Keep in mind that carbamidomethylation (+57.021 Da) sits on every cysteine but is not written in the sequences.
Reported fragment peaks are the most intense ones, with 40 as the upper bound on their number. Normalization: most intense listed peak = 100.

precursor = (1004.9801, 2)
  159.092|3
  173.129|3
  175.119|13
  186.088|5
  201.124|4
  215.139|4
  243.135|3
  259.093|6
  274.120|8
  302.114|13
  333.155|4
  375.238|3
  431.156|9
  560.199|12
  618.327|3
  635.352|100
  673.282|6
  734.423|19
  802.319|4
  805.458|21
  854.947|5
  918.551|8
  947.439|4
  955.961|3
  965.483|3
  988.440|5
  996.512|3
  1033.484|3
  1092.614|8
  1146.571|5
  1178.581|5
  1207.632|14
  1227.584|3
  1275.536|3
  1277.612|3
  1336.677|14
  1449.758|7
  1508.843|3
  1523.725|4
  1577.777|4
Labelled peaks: imm. W at 159.092, internal-SL-CO at 173.129, y1+ at 175.119, internal-SL at 201.124, internal-EL-CO at 215.139, internal-EL at 243.135, internal-EE at 259.093, a2+ at 274.120, b2+ at 302.114, y3+ at 375.238, b3+ at 431.156, b4+ at 560.199, y5-NH3+ at 618.327, y5+ at 635.352, b5+ at 673.282, y6+ at 734.423, b6+ at 802.319, y7+ at 805.458, y8+ at 918.551, y10+ at 1092.614, y11+ at 1207.632, b11+ at 1275.536, y12+ at 1336.677, y13+ at 1449.758
Plausible peptides:
1) DWEELEDSSLAVPYTVR (confident)
Monoisotopic mass: 2007.9426 Da
Precursor mass error: +1.5 ppm

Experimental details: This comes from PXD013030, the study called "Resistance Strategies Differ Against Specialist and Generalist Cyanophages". Sample conditions: organism: Synechococcus; treatment: cyanophage infection. Proteins were subjected to digestion with trypsin. Tandem mass spectra were obtained on Q Exactive by means of HCD fragmentation.